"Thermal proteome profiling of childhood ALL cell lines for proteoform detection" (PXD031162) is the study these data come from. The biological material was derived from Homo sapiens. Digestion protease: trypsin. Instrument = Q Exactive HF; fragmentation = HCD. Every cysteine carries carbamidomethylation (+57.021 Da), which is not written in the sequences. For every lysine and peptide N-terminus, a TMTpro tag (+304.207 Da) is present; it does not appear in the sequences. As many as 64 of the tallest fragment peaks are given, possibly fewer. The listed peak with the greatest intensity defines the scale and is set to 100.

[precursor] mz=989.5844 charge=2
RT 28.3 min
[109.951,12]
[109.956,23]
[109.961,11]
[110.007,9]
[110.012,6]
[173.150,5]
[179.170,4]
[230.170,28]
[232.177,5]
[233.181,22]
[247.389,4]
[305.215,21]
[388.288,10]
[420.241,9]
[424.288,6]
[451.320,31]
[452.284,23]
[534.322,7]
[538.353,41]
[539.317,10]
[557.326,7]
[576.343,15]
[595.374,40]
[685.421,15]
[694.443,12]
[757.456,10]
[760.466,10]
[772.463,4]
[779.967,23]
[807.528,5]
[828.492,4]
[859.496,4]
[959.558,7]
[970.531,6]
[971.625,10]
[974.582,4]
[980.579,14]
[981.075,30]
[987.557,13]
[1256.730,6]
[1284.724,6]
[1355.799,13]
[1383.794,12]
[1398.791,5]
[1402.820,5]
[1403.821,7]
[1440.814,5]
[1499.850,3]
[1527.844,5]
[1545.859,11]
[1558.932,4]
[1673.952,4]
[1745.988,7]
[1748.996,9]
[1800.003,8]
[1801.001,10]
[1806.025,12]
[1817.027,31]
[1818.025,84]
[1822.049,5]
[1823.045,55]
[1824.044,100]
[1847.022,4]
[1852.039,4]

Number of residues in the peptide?
The peptide is 13 residues long.

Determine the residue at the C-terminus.
The residue is lysine (K).

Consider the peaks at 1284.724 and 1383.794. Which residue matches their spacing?
Observed difference: 99.070. Matching residue: valine (V). Residue mass: 99.068.

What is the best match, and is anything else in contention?
DRPVSQPSLVGSK
Reliability: 99%

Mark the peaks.
cleaved tag (305.215), b1 (420.241), y1 (451.320), y2 (538.353), b2 (576.343), y3 (595.374), y4 (694.443), b4 (772.463), y12++ (779.967), y5 (807.528), b5 (859.496), a6 (959.558), b6-NH3 (970.531), y7-NH3 (974.582), p-H2O++ (980.579), p-NH3++ (981.075), b6 (987.557), a9 (1256.730), b9 (1284.724), a10 (1355.799), b10 (1383.794), y11 (1402.820), y11 13C (1403.821), b11 (1440.814), a12 (1499.850), b12 (1527.844), y12 (1558.932)

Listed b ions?
b1, b2, b4, b5, b6, b9, b10, b11 and b12.